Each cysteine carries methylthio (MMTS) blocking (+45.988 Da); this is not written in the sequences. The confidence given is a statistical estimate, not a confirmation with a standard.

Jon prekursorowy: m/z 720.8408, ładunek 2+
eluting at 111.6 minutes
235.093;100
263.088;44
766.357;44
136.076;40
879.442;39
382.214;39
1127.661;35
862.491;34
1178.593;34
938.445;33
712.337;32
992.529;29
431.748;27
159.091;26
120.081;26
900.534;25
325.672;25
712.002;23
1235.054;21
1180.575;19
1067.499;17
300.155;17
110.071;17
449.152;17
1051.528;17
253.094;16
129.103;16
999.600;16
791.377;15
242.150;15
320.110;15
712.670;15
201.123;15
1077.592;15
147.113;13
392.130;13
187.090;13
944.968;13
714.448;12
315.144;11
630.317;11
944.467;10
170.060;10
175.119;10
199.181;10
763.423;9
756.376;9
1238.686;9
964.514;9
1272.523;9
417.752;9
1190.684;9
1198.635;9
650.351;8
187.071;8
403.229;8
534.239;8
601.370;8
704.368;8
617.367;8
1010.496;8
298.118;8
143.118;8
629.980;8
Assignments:
  129.10 y1-H2O+
  147.11 y1+
  201.12 y2-NH3+
  235.09 a2+
  263.09 b2+
  300.16 internal LGE
  320.11 b3+
  403.23 y4+
  449.15 b4+
  617.37 y6+
  766.36 y7+
  879.44 y8+
  992.53 y9+
  1178.59 y11+
Peptide matches:
- CLGELICTLNAAK (99%)
Chemical formula: C59H105N15O18S4
Theoretical neutral mass: 1439.6645 Da
Precursor mass error: +1.8 ppm
Explained intensity: 33%
Bond coverage: 8 of 12
Neutral mass: 1439.667 Da
Further peaks fit a co-eluting peptide: CLELFSELAEDK, 2+, precursor 721.84. Ions: b3+ 392.13, y7+ 791.38, y8+ 938.45, y9+ 1051.53, y10+ 1180.58

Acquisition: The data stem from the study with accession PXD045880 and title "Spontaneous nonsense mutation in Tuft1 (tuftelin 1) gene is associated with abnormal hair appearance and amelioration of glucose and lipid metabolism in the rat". Sample organism: Rattus norvegicus. Conditions of this sample: strain: BXH6 recombinant inbred; material: liver; genotype: wild type. Protease used: trypsin. Note that the data were acquired on Orbitrap Exploris 480 with HCD fragmentation.